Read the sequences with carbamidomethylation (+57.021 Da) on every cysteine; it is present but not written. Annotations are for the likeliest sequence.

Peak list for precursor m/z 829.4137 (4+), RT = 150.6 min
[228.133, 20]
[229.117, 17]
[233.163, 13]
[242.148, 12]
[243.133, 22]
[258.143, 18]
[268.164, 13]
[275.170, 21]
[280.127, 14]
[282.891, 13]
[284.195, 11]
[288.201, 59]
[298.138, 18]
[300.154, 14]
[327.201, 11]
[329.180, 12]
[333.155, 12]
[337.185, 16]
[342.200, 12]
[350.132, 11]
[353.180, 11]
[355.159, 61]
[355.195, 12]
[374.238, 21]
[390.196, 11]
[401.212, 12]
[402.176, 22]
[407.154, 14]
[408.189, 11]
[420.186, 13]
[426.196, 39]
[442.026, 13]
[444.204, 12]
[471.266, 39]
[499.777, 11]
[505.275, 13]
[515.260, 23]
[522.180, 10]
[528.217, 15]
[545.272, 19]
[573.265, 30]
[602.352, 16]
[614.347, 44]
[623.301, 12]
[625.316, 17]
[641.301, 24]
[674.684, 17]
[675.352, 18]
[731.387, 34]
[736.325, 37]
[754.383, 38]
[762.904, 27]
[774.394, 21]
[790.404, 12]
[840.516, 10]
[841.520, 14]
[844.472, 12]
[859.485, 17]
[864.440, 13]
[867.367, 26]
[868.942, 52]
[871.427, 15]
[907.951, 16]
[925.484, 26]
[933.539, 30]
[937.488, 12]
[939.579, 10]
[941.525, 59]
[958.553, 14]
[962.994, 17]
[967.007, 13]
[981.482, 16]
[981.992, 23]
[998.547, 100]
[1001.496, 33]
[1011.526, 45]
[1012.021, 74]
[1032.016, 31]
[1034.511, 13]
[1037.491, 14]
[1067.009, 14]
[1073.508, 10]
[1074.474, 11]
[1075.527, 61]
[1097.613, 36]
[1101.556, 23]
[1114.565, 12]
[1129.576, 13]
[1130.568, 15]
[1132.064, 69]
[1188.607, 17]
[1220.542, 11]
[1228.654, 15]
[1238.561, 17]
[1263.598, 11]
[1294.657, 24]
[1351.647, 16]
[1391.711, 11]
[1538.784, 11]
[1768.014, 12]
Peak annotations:
- y2, 275.170
- y3, 374.238
- y5, 602.352
- y6, 731.387
- y7, 844.472
- y8, 941.525
- y8^2, 471.266
- y9, 998.547
- y9^2, 499.777
- y10, 1097.613
- y11, 1228.654
- y12, 1391.711
- y13, 1538.784
- y20^2, 1132.064
- b3, 333.155
- b4, 420.186
- b12, 1238.561
- b13, 1351.647
- y2-17, 258.143
- b4-18, 402.176
- b5-18, 515.260
- b9-18, 871.427
- b12-18, 1220.542
- int LGG, 228.133
- int GPI, 268.164
- int ILG, 284.195
- int DAL, 300.154
- int VVQ, 327.201
- int QSI, 329.180
- int GEY, 350.132
- int PEQ, 355.159
- int GGEY, 407.154
- int PEQA, 426.196
- int PEQAF, 573.265
- int PEQAFY, 736.325
Peptide: GFQSILGGEYDALPEQAFYMVGPIEEVVQK
Est. probability: 99%
Molecular formula: C152H228N34O47S
Matched intensity: 40%
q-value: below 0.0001
Neutral mass: 3313.626 Da
Stretches of unproven order: G1-Q3, I5-Y10, D11-A12, P14-A17, E26-V27, Q29-K30

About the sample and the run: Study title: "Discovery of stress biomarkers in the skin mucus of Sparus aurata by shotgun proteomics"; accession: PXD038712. organism=Sparus aurata. Experimental condition: material: skin mucus; treatment: hypoxia. Protease used: trypsin. These spectra were measured on Q Exactive.